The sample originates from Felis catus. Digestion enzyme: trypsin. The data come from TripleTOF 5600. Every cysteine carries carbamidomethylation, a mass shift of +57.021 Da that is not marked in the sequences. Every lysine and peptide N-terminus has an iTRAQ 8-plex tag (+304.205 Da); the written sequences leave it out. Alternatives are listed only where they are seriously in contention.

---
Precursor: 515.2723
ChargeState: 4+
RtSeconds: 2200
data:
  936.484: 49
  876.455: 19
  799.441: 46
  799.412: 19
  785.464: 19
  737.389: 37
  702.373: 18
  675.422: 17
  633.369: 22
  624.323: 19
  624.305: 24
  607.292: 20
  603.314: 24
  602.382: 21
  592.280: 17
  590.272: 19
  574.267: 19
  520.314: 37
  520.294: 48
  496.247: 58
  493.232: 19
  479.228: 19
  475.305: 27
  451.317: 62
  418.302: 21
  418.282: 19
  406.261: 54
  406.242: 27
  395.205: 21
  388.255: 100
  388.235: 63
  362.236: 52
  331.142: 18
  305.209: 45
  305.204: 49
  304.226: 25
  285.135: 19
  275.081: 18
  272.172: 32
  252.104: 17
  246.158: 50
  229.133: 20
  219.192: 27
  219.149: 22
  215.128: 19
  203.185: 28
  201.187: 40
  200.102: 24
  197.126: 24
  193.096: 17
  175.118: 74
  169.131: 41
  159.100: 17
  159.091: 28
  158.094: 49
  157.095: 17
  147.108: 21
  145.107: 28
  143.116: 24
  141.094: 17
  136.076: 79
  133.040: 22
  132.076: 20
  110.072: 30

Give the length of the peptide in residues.
It has 16 residues.

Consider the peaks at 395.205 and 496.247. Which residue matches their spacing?
The gap equals 101.042 and corresponds to threonine (T), which has a residue mass of 101.048.

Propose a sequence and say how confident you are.
1) TPVGGCFVAQLQTGYR | 99%

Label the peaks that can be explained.
136.076 is imm Y, 158.094 is y1-NH3, 175.118 is y1, 275.081 is internal GGC, 305.209 is whole tag, 395.205 is y3, 406.261 is b1, 479.228 is y4-NH3, 496.247 is y4, 602.382 is b3, 607.292 is y5-NH3, 624.305 is y5, 737.389 is y6, 876.455 is b6, 936.484 is y8

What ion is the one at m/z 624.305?
The peak at m/z 624.305 is assigned to y5, which represents the last 5 residues (QTGYR), charge 1+.

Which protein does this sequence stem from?
Integrin subunit alpha 2b (ITGA2B, A0ABI7ZM89), residues 205 to 220.

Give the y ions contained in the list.
y1, y3, y4, y5, y6 and y8.

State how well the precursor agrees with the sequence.
The mass error is -3.4 ppm, as the calculated m/z is 515.2741.